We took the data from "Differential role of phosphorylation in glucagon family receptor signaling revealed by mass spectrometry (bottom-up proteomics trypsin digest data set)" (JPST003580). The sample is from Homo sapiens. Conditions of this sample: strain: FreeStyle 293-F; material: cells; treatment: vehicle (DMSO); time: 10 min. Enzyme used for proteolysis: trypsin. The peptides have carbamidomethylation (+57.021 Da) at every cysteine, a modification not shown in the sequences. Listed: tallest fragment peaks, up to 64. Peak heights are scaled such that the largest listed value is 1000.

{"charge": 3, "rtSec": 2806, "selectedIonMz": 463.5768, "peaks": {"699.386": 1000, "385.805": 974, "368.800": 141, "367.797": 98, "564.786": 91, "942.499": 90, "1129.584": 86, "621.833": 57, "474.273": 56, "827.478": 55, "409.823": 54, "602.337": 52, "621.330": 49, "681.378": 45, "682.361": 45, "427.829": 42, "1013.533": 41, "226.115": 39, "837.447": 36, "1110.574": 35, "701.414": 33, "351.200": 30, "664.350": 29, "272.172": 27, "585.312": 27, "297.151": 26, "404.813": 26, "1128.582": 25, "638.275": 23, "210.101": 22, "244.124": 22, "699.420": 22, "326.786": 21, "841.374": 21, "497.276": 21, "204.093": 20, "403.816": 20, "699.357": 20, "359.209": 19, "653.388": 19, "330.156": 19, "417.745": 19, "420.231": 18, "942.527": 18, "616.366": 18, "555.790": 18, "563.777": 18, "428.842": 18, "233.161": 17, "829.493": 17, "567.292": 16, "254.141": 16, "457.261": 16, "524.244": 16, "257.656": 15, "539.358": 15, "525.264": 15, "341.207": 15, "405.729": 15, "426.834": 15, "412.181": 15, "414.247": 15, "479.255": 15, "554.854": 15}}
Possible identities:
- FLDADKPQWLR: near certain
Mods: none | Formula: C65H97N17O17 | Calculated mass: 1387.7248 Da | Precursor mass error: -11.7 ppm | Explained intensity: 41% | Source protein: Protein MON2 homolog (MON2, Q7Z3U7) | Measured neutral mass: 1387.709 Da
Annotated peaks: 699.39 y5+; 564.79 y9++; 621.83 y10++ isotope; 474.27 y3+; 827.48 y6+; 602.34 y4+; 621.33 y10++; 682.36 y5-NH3+; 1013.53 y8+; 1110.57 y9-H2O+; 585.31 y4-NH3+; 1128.58 y9+; 942.53 y7+; 555.79 y9-H2O++; 233.16 a2+; 457.26 y3-NH3+; 405.73 y6-NH3++; 414.25 y6++